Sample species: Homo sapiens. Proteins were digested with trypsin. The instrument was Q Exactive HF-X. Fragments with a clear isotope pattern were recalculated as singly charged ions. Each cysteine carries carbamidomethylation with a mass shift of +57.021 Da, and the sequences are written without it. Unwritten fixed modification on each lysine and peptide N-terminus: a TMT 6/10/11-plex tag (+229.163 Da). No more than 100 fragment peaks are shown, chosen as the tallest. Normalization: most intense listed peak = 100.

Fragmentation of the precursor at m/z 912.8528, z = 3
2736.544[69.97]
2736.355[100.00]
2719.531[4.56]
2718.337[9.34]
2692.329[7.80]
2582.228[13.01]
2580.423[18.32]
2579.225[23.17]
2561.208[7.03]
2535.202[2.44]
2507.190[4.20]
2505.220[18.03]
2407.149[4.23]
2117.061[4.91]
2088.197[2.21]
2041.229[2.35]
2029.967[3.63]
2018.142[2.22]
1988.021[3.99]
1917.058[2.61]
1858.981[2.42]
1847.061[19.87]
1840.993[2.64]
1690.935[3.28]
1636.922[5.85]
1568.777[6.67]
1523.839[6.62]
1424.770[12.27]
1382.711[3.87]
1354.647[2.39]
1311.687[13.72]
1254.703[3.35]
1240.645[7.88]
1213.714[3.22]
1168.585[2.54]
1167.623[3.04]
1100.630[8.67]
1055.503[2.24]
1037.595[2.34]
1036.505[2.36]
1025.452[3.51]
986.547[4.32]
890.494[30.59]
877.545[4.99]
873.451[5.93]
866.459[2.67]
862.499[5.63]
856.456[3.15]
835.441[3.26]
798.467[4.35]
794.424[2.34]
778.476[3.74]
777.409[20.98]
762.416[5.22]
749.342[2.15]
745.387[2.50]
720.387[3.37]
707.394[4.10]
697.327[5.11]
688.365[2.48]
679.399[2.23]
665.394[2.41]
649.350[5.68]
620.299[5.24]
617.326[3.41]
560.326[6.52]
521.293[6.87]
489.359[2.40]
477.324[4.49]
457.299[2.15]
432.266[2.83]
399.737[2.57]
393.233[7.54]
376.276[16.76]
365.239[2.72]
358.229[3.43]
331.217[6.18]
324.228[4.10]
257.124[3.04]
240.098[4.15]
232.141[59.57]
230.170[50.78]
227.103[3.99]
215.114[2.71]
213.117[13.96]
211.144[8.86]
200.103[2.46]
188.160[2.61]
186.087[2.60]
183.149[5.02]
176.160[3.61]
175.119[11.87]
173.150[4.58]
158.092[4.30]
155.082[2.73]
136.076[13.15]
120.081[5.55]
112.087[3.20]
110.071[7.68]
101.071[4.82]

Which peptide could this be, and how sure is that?
YQQAGLPLIVLAGKEYGAGSSR - high

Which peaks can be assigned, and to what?
* 175.119 = y1
* 697.327 = y7
* 1240.645 = y10
* 1311.687 = y11
* 1424.770 = y12
* 1523.839 = y13
* 762.416 = y13²⁺
* 1636.922 = y14
* 1847.061 = y16
* 2088.197 = y19
* 393.233 = b1
* 521.293 = b2
* 649.350 = b3
* 720.387 = b4
* 777.409 = b5
* 890.494 = b6
* 1100.630 = b8
* 1213.714 = b9
* 158.092 = y1-NH3
* 365.239 = a1
* 862.499 = a6
* 2736.544 = parent
* 186.087 = int. GAG
* 257.124 = int. QAG
* 324.228 = int. LPL
* 707.394 = int. GKEY
* 101.071 = immonium Q
* 112.087 = immonium R-NH3
* 136.076 = immonium Y
* 230.170 = tag ion